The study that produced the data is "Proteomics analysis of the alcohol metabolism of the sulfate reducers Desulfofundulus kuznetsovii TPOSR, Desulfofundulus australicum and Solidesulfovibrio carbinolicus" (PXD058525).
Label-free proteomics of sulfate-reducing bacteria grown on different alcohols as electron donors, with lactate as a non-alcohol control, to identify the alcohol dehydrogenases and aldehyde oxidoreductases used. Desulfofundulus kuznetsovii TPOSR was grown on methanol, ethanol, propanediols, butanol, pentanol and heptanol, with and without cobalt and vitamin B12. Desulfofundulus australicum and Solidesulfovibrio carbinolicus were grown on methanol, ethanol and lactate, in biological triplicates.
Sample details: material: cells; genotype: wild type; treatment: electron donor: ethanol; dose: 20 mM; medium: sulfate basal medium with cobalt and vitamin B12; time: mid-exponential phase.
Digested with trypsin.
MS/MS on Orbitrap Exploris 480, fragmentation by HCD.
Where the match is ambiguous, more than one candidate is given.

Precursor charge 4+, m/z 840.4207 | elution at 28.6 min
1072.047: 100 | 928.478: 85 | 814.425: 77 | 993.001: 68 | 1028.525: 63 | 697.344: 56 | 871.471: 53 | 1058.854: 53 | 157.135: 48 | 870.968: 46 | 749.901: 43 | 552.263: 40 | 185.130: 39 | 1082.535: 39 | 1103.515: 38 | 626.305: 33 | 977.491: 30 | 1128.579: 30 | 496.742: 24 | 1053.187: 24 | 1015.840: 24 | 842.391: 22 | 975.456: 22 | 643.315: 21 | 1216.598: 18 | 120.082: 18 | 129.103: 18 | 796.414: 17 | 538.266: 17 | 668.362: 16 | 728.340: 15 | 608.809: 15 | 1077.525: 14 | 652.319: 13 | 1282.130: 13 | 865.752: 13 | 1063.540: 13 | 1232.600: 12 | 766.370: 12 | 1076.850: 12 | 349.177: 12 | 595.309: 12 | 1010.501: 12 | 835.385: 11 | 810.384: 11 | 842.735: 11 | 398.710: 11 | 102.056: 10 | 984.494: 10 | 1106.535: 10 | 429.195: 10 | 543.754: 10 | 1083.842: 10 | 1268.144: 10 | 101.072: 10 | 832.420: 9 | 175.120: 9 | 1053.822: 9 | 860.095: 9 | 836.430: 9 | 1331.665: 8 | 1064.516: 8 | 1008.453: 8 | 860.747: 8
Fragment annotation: {"175.120": "y1", "626.305": "y6", "697.344": "y7", "349.177": "y7++", "796.414": "y8", "398.710": "y8++", "668.362": "y13++", "749.901": "y14++", "814.425": "y15++", "870.968": "y16++", "928.478": "y17++", "993.001": "y18++", "1028.525": "y19++", "1072.047": "y20++", "1128.579": "y21++", "977.491": "y26+++", "1015.840": "y27+++", "1058.854": "y28+++", "1082.535": "y29+++", "185.130": "b2", "429.195": "b4", "975.456": "b8", "1103.515": "b9", "552.263": "b9++", "1216.598": "b10", "608.809": "b10++", "652.319": "b11++", "1232.600": "b21++", "1282.130": "b22++", "1331.665": "b23++", "984.494": "y18-NH3++", "1063.540": "y20-NH3++", "543.754": "b9-NH3++", "643.315": "b11-H2O++", "157.135": "a2", "101.072": "imm(Q)", "102.056": "imm(E)", "120.082": "imm(F)", "871.471": "y16++ 13C"}
Interpretation: LAEDFRQDQLSAEDIEYLRGNVVAGGHAER
ID confidence: very high
Modifications: none | Calculated mass: 3357.6338 Da | Error: +5.9 ppm | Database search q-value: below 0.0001 | Source protein: Octaprenyl-diphosphate synthase (C3Y92_04065, A0A4P6HYN6)